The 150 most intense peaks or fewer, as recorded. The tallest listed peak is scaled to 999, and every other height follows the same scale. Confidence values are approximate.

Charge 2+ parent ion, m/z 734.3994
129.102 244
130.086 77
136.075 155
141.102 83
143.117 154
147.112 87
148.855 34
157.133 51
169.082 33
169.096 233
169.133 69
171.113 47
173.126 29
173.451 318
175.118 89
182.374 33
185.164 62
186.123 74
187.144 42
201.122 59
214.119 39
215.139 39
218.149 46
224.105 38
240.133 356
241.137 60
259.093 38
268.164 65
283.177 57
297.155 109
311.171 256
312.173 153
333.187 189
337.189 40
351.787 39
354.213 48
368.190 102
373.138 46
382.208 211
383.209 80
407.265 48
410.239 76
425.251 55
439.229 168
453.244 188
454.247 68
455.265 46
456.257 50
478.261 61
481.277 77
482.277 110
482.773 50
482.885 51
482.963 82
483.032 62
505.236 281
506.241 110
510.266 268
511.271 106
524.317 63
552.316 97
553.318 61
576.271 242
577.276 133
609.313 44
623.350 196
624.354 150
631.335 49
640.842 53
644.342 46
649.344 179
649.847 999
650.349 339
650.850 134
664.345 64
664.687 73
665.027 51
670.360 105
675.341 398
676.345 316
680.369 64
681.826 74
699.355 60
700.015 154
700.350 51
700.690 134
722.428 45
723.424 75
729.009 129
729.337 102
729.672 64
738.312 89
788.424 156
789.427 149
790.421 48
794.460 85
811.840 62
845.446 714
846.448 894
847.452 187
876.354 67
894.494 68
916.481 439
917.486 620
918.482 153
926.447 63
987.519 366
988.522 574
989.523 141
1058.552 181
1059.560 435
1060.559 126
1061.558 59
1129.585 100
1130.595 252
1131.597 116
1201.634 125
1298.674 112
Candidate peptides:
- GIPAAAAAGIVAGDASR	99%
Formula: C62H106N20O21
Cleavages seen: 13 of 16
Protein match: UPF0597 protein CLOSTASPAR_03918 (CLOSTASPAR_03918, C0D3S7)
Measured neutral mass: 1466.784 Da
Residues whose order the peaks leave open: G1-I2, G13-D14, A15-S16
Annotated peaks: 143.117 a2, 171.113 b2, 175.118 y1, 214.119 int AAA, 240.133 int PAA, 241.137 int PAA isotope, 268.164 b3, 311.171 int PAAA, 333.187 y3, 382.208 int PAAAA, 383.209 int PAAAA isotope, 410.239 b5, 453.244 int PAAAAA, 454.247 int PAAAAA isotope, 481.277 b6, 505.236 y5, 506.241 y5 isotope, 524.317 a7, 552.316 b7, 553.318 b7 isotope, 576.271 y6, 577.276 y6 isotope, 623.350 b8, 624.354 b8 isotope, 649.344 y15 2+, 675.341 y7, 676.345 y7 isotope, 680.369 b9, 788.424 y8, 789.427 y8 isotope, 845.446 y9, 916.481 y10, 987.519 y11, 1058.552 y12, 1129.585 y13

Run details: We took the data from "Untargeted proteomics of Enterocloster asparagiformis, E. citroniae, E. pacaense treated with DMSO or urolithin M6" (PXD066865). Conditions of this sample: material: cell lysate; treatment: vehicle (DMSO); time: 4 h. Enzyme: trypsin. The instrument in this experiment was Orbitrap Fusion.